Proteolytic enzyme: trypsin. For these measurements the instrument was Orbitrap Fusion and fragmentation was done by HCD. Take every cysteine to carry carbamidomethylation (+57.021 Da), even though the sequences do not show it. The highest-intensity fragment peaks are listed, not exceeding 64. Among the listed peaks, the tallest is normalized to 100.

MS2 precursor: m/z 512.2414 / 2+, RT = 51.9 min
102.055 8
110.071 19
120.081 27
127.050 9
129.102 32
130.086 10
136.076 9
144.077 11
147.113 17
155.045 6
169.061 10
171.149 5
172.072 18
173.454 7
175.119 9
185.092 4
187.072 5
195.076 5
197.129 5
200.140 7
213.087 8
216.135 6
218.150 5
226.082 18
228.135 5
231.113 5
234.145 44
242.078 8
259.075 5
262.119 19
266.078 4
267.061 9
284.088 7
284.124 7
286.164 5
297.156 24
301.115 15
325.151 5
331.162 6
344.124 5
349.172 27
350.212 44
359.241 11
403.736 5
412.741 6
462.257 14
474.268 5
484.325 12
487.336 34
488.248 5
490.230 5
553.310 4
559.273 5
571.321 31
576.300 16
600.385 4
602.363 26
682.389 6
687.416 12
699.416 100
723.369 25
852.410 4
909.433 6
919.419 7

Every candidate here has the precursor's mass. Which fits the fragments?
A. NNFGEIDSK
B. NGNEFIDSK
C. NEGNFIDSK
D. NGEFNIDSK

D, which is NGEFNIDSK.

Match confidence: 0.99
Fragment annotation:
y1	147.113
y2	234.145
y3	349.172
y4	462.257
y5	576.300
y6	723.369
y7	852.410
y8	909.433
b2	172.072
b3	301.115
y1-H2O	129.102
y1-NH3	130.086
y2-H2O	216.135
y3-H2O	331.162
y5-NH3	559.273
b2-NH3	155.045
b3-NH3	284.088
a2	144.077
internal FNID	490.230
Imm-E	102.055
Imm-F	120.081